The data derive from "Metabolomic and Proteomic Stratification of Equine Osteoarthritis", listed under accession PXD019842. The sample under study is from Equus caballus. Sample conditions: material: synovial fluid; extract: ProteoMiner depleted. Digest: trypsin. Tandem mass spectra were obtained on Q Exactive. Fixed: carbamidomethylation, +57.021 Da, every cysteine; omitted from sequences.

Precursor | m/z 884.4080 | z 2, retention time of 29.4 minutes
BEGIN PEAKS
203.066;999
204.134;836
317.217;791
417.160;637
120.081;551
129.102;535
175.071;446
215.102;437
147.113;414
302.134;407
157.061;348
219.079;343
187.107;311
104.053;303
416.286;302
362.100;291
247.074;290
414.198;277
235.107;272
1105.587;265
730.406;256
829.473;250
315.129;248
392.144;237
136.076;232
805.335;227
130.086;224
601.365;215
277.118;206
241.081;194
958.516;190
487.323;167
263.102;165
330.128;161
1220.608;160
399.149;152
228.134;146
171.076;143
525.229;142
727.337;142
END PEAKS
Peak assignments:
147.11: y1 +K
204.13: y2 +G
317.22: y3 +L
416.29: y4 +V
487.32: y5 +A
601.37: y6 +N
730.41: y7 +E
829.47: y8 +V
958.52: y9 +E
1105.59: y10 +F
1220.61: y11 +D
203.07: b2 +SD
302.13: b3 +V
417.16: b4 +D
129.10: y1-H2O
130.09: y1-NH3
187.11: y2-NH3
399.15: b4-H2O
175.07: a2
215.10: internal DV
219.08: internal DM-CO
235.11: internal DF-CO
247.07: internal DM
263.10: internal DF
277.12: internal FE
315.13: internal ENA
330.13: internal DVD
362.10: internal DMD
392.14: internal DFE
414.20: internal VENA
104.05: immonium M
120.08: immonium F
Likeliest peptide: SDVDMDFEVENAVLGK
Confidence: 0.99
Modifications: none
Molecular formula: C75H118N18O29S
Calculated mass: 1766.8033 Da
Precursor error: -1.0 ppm
Intensity explained: 88%
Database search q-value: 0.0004
Precursor neutral mass: 1766.801 Da